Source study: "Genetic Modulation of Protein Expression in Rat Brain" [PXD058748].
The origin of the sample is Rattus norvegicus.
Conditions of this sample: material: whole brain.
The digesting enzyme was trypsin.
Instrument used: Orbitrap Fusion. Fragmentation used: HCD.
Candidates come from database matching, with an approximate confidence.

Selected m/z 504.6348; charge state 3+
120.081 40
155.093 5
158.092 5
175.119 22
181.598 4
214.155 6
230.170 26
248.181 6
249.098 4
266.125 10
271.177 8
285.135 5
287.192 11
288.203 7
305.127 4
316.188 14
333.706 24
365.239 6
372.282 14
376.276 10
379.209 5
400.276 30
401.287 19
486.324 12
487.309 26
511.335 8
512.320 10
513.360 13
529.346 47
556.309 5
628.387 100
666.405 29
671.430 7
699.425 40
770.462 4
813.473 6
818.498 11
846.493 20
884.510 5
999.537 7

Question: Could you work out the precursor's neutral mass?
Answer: From (m/z − 1.00728) × 3 we get 1510.883 Da.

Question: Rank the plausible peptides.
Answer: [+229.1629]-GIIDAFHQIIR 0.99

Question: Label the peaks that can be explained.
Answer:
120.081	immonium F
158.092	y1-NH3+
175.119	y1+
230.170	whole tag
266.125	internal HQ
271.177	y2-NH3+
285.135	internal FH
287.192	b1+
288.203	y2+
333.706	y5++
372.282	a2+
379.209	internal HQI
400.276	b2+
401.287	y3+
511.335	y4-H2O+
512.320	y4-NH3+
513.360	b3+
529.346	y4+
556.309	b8++
628.387	b4+
666.405	y5+
671.430	a5+
699.425	b5+
813.473	y6+
818.498	a6+
846.493	b6+
884.510	y7+
999.537	y8+

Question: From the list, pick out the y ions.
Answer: y1, y2, y3, y4, y5, y6, y7 and y8.

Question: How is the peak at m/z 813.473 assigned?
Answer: The peak at m/z 813.473 is the ion y6+, which here means the last 6 residues (FHQIIR), charge 1+.

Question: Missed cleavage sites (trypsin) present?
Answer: Zero.